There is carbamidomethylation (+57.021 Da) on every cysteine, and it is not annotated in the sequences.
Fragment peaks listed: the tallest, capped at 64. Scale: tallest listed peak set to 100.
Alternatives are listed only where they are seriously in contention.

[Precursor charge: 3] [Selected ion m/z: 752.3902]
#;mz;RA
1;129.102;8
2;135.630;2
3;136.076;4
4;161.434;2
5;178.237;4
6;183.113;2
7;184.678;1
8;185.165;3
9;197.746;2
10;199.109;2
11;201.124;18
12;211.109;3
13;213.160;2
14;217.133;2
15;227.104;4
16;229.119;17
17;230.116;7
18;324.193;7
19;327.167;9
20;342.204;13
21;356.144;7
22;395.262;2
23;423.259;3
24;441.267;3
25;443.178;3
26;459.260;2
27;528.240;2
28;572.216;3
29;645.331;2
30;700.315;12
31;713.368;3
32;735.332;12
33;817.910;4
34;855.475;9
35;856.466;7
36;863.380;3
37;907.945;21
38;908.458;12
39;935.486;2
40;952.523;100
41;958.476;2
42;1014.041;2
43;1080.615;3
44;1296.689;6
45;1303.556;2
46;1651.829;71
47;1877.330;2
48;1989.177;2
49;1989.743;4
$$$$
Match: EVIVYPEESEKPPLGEGLNR
Match confidence: confident
Other candidates: none in contention
PTMs: none | Molecular formula: C100H159N25O34 | Backbone bonds with an ion: 11 of 19 | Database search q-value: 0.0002 | Protein: Nuclear pore complex protein Nup98-Nup96 (LOC113508908, A0A7E5X573) | Organism: Trichoplusia ni | Measured neutral mass: 2254.149 Da | Order taken from the database: E1-V2, P6-E7, S9-E10, P13-L14, G15-E16, G17-R20
Assigned peaks:
mz,ion
136.076,immonium Y
185.165,VI-CO internal
199.109,PE-CO internal
201.124,a2
211.109,b2-H2O
213.160,VI internal
227.104,PE internal
229.119,b2
324.193,b3-H2O
342.204,b3
356.144,PEE internal
423.259,b4-H2O
441.267,b4
443.178,PEES internal
459.260,y4
572.216,PEESE internal
645.331,y6
700.315,PEESEK internal
713.368,y13(2+)
817.910,y15-NH3(2+)
855.475,y8
907.945,y16(2+)
935.486,y9-NH3
952.523,y9
1014.041,y18(2+)
1080.615,y10
1296.689,y12
1651.829,y15

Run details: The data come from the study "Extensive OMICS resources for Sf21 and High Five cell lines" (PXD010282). Species in the dataset: Spodoptera frugiperda and Trichoplusia ni. Sample details: strain: High Five; material: cells; extract: tryptic peptides, high pH reversed-phase prefractionated; method: MaxQuant Andromeda peak list, HCD FTMS. The peptides result from digestion with trypsin. Processing: isotope clusters collapsed and converted to charge 1; other peaks left as measured.